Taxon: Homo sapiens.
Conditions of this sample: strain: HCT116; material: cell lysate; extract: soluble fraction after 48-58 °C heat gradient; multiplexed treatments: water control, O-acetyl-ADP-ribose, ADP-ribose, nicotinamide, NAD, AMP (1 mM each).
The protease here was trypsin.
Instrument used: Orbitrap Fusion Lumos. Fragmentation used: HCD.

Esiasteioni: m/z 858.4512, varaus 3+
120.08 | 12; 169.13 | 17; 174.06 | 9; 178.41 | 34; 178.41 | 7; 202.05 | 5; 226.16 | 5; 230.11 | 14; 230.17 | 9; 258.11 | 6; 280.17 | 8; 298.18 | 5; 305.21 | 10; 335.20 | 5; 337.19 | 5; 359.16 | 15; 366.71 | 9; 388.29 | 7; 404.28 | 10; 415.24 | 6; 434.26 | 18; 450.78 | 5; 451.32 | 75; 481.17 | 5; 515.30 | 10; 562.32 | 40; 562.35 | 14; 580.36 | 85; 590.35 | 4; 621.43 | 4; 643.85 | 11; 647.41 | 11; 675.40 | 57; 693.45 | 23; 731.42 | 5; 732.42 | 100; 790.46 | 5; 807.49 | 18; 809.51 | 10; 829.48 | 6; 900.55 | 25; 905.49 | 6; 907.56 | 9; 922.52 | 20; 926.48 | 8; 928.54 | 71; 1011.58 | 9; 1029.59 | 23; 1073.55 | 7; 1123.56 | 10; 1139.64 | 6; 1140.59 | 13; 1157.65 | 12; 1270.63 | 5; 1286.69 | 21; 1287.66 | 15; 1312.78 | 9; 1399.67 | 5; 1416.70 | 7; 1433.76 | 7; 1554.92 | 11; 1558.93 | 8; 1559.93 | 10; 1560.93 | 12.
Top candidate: (tmtpro)-EQLGPVTQEFW(diox)DNLEK(tmtpro)
Estimated probability: 90%
Mass error: +0.4 ppm
Intensity explained: 76%
Bonds covered: 15 of 15
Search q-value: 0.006
Peak assignments:
120.08,imm F
230.11,int(TQ)
258.11,int(QE)
280.17,int(PVT-H2O)
298.18,int(PVT)
305.21,cleaved tag
359.16,int(TQE)
434.26,b1
451.32,y1
481.17,int(FW(diox)D)
562.32,b2
562.35,y2-H2O
580.36,y2
647.41,a3
675.40,b3
693.45,y3
732.42,b4
790.46,y4-NH3
807.49,y4
829.48,b5
900.55,a6
905.49,y5-NH3
922.52,y5
928.54,b6
1011.58,b7-H2O
1029.59,b7
1123.56,y6-NH3
1139.64,b8-H2O
1140.59,y6
1157.65,b8
1270.63,y7-NH3
1286.69,b9
1287.66,y7
1399.67,y8-NH3
1416.70,y8
1433.76,b10